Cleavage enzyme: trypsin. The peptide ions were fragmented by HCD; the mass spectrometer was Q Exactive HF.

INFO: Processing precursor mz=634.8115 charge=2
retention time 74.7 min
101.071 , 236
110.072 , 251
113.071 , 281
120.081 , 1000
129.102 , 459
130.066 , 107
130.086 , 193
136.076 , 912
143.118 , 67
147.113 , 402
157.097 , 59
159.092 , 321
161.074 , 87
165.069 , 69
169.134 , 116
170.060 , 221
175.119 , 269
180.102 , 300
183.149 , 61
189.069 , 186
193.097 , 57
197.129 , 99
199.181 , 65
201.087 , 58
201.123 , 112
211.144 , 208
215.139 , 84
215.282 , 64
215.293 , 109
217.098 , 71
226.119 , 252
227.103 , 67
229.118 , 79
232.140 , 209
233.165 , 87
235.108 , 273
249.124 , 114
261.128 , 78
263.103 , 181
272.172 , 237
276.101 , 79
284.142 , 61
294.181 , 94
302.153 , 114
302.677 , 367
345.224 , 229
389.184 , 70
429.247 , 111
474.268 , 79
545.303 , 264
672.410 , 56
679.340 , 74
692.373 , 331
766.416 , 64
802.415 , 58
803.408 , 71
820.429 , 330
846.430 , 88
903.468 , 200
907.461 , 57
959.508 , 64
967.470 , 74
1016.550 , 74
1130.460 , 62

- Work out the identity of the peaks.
    101.071 imm(Q)
  120.081 imm(F)
  161.074 a2
  175.119 y1
  189.069 b2
  232.140 y2
  284.142 b3-H2O
  302.153 b3
  345.224 y3
  389.184 int(LM[Oxidation]Q)
  474.268 y4
  545.303 y5
  692.373 y6
  802.415 y7-H2O
  803.408 y7-NH3
  820.429 y7
  903.468 y8-CH4SO
  967.470 y8
  1016.550 y9-CH4SO

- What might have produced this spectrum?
  GMLM[Oxidation]QFAEIGR - high, 99%

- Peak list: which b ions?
  b2 and b3.

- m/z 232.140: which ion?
  mz=232.140; ion=y2; description=the last 2 residues (GR), charge 1+

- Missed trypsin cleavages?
  There are none.